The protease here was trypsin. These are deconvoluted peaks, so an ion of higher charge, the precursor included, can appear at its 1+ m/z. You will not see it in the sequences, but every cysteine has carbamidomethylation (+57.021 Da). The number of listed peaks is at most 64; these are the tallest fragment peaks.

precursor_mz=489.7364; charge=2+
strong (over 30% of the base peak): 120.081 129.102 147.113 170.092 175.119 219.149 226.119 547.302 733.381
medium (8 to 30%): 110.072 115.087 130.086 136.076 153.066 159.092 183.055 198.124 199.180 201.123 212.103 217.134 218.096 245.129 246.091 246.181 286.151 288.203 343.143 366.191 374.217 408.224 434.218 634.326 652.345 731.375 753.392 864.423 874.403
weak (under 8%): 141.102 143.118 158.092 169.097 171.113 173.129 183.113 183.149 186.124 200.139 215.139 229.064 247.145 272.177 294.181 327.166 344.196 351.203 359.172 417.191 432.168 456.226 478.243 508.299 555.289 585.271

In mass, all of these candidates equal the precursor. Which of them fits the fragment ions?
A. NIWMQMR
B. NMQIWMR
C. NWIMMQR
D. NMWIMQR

D.

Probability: 99%
Annotation: [(175.119, "y1"), (434.218, "y3"), (547.302, "y4"), (733.381, "y5"), (864.423, "y6"), (246.091, "b2"), (432.168, "b3"), (158.092, "y1-NH3"), (286.151, "y2-NH3"), (417.191, "y3-NH3"), (229.064, "b2-NH3"), (218.096, "a2"), (159.092, "imm(W)")]